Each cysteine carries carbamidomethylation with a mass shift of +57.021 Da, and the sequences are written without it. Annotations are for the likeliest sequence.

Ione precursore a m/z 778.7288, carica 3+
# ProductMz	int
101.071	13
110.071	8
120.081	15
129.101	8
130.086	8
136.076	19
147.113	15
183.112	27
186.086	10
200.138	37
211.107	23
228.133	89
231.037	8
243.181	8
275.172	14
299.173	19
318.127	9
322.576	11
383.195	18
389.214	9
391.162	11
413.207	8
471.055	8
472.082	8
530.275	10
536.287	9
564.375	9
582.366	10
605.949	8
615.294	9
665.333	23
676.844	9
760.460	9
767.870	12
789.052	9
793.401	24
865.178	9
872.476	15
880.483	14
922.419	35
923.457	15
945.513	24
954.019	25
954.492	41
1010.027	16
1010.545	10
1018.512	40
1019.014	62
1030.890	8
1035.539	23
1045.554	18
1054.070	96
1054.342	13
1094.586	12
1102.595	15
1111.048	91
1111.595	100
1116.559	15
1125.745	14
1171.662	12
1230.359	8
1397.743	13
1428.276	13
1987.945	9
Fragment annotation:
mz,ion
147.113,y1
275.172,y2
389.214,y3
536.287,y4
665.333,y5
922.419,y7
1018.512,y16++
1111.048,y18++
228.133,b2
299.173,b3
129.101,y1-H2O
130.086,y1-NH3
211.107,b2-NH3
200.138,a2
391.162,internal EFN
101.071,imm. Q
120.081,imm. F
1019.014,y16++ M+1
What it could be:
- INAEFLRAQQQLEQEFNQK, 99%
Modifications: none; Mass error: -5.1 ppm; Explained intensity: 40%; From protein: Rab GTPase-binding effector protein 1 (RABEP1, Q15276); Location: 24-42; Organism: Homo sapiens; Observed mass: 2333.165 Da

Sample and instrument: Sample organism: Homo sapiens. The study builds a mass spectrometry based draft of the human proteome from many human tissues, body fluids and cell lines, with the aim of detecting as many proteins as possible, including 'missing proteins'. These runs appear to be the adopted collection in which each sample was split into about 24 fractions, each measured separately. Proteins were digested with trypsin. These are HCD spectra.